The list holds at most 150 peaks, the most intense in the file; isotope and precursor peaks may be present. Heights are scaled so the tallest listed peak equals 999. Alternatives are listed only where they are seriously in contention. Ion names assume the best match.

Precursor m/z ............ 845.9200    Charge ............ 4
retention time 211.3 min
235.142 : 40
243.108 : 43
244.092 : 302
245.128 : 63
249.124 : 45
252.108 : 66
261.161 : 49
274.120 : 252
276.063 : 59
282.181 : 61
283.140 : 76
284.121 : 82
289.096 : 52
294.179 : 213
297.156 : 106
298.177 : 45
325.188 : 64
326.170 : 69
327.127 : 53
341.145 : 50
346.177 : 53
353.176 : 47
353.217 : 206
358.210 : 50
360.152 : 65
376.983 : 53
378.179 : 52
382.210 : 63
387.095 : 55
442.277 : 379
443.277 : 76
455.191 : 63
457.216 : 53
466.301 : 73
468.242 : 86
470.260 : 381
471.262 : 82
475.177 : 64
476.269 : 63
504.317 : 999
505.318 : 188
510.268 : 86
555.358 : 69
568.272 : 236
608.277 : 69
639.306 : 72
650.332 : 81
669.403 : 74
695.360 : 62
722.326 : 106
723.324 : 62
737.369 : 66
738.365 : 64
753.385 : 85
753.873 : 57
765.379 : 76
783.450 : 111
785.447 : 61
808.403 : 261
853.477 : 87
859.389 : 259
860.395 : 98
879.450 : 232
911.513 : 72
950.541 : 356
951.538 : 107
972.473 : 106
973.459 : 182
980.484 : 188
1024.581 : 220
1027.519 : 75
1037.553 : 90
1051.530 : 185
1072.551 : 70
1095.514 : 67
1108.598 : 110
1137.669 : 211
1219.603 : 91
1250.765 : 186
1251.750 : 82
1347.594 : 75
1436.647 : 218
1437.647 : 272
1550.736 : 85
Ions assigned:
442.277  y4
568.272  b6-18
1024.581  y9
1137.669  y10
1250.765  y11
783.450  y7
753.385  b8-17
443.277  y4 iso1
1347.594  b24-17(2+)
669.403  y6
911.513  y8
639.306  b7-18
555.358  y5
455.191  b5-18
341.145  b4-18
Peptide: ETGANLAIC[Carbamidomethyl]QWGFDDEANHLLLQNNLPAVR at M+1 (prob. 0.85)
Matched intensity: 19%
Protein match: T-complex protein 1 subunit epsilon (CCT5, P48643)
Species: Homo sapiens
Neutral mass: 3379.651 Da (M+1 peak)
Order not fixed by the main ion series: E1-H19, P27-R30

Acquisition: Source species: Homo sapiens. Conditions of this sample: material: colon mucosa biopsy (sigmoid); clinical group: healthy control; method: nanoLC C18, Q Exactive Plus, positive DDA, label-free. Protein digestion was performed with trypsin. Peptide fragmentation: HCD.